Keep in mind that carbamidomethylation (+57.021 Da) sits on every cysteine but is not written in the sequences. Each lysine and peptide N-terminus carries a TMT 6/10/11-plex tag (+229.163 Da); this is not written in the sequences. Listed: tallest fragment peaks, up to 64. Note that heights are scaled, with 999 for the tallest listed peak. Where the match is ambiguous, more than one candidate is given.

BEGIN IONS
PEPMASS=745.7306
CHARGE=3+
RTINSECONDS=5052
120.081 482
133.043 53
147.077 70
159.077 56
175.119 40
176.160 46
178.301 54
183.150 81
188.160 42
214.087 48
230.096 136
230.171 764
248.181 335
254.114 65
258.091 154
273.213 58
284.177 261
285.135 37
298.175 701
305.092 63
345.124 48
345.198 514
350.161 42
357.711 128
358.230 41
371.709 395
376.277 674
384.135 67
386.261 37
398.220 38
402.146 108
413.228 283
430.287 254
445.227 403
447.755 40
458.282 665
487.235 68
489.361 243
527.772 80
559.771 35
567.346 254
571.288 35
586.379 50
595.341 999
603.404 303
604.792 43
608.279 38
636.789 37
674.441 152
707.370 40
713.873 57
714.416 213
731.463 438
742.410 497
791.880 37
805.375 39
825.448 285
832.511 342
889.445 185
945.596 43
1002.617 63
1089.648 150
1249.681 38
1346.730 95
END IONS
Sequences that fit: {"DIHFM(ox)PCSGLTGANIK": "50%", "DIHFM(ox)PCSGLTGANLK": "50%"}
Fragment annotation (first sequence):
- 120.081: imm F
- 133.043: imm C(cam)
- 159.077: internal TG
- 230.096: internal PC-CO
- 230.171: intact tag
- 258.091: internal PC
- 285.135: internal HF
- 298.175: b_3^2
- 305.092: internal CSG
- 345.124: internal PCS
- 345.198: b_1
- 371.709: b_4^2
- 376.277: y_1
- 398.220: internal IHF
- 402.146: internal PCSG
- 430.287: a_2
- 445.227: b_5^2
- 458.282: b_2
- 489.361: y_2
- 567.346: a_3
- 586.379: y_3-NH3
- 595.341: b_3
- 603.404: y_3
- 608.279: b_8-H2O^2
- 636.789: b_9-H2O^2
- 674.441: y_4
- 714.416: a_4
- 731.463: y_5
- 742.410: b_4
- 825.448: b_5-CH4SO
- 832.511: y_6
- 889.445: b_5
- 945.596: y_7
- 1002.617: y_8
- 1089.648: y_9
- 1249.681: y_10
- 1346.730: y_11

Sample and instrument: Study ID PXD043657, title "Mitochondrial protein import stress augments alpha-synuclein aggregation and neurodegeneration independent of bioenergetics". The origin of the sample is Mus musculus. Sample details: material: spinal cord, Triton X-100 insoluble fraction; extract: 0.5% Triton X-100 insoluble fraction. Proteins were digested with trypsin. Instrument of acquisition: Orbitrap Fusion Lumos.